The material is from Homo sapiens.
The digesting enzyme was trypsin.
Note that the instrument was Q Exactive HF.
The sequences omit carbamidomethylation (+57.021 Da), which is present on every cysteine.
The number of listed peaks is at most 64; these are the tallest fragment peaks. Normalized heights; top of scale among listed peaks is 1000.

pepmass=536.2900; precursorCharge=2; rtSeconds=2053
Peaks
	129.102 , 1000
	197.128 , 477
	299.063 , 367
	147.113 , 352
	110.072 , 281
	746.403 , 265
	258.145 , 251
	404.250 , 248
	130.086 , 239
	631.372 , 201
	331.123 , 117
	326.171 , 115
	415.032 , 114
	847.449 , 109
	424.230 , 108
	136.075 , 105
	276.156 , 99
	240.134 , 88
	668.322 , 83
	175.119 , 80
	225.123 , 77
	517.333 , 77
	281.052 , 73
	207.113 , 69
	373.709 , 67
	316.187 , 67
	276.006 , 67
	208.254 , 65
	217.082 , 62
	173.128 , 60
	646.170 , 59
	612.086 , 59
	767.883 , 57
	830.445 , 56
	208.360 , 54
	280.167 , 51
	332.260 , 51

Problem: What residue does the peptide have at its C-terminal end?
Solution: Lysine, K.

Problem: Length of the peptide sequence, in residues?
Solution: Its length is 9 residues.

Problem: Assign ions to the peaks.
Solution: 129.102 is y1-H2O, 130.086 is y1-NH3, 147.113 is y1, 197.128 is a2, 207.113 is b2-H2O, 217.082 is TD internal, 225.123 is b2, 258.145 is y2-H2O, 276.156 is y2, 316.187 is y5^2, 326.171 is b3, 331.123 is TDN internal, 373.709 is y6^2, 404.250 is y3, 424.230 is y7^2, 517.333 is y4, 631.372 is y5, 668.322 is b6, 746.403 is y6, 847.449 is y7

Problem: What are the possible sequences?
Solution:
* [-17.0265]-QLTDNLKEK (confident)

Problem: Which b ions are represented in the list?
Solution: b2, b3 and b6.

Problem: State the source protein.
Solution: CD109 antigen (CD109, Q6YHK3), residues 944 to 952.

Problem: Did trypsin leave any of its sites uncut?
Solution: 1 left uncut: after K7.